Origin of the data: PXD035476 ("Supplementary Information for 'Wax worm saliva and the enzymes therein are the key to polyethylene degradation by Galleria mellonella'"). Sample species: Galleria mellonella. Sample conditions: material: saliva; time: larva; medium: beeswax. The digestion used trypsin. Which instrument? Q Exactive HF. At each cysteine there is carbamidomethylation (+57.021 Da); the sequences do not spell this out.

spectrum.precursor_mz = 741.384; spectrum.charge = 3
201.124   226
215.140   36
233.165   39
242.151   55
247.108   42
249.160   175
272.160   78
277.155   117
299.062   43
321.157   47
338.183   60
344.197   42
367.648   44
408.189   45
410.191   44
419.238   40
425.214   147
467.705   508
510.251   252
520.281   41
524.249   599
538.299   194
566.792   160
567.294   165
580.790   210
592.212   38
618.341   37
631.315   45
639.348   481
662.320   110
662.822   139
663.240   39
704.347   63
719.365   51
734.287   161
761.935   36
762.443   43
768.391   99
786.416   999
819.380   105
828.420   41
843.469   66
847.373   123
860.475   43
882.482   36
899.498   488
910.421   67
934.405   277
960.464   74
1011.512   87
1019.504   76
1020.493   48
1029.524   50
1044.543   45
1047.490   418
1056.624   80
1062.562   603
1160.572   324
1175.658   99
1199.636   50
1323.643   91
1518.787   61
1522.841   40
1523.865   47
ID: SIAASHHDDLIYLFTLSYR [very high]
Mods: none
Calculated mass: 2221.1168 Da
Intensity explained: 77%
Bonds covered: 14 of 18
Protein: Carboxylic ester hydrolase (LOC113509382, A0ABM3MDG1)
Organism: Galleria mellonella
Observed mass: 2221.130 Da
Stretches of unproven order: S1-I2, A4-H6, Y18-R19
Ion assignments:
201.12 b2
215.14 int(TL)
249.16 int(IY-CO)
272.16 b3
277.16 int(IY)
321.16 y2-NH3
338.18 y2
408.19 y3-NH3
410.19 b8²⁺
425.21 y3
467.71 b9²⁺
524.25 b10²⁺
538.30 y4
567.29 b6
580.79 b11²⁺
639.35 y5
662.32 b12²⁺
662.82 b12²⁺ M+1
704.35 b7
786.42 y6
819.38 b8
828.42 y13²⁺
882.48 y7-NH3
899.50 y7
934.41 b9
1011.51 y17²⁺
1044.54 y8-H2O
1047.49 b10
1062.56 y8
1160.57 b11
1175.66 y9
1323.64 b12
1518.79 y12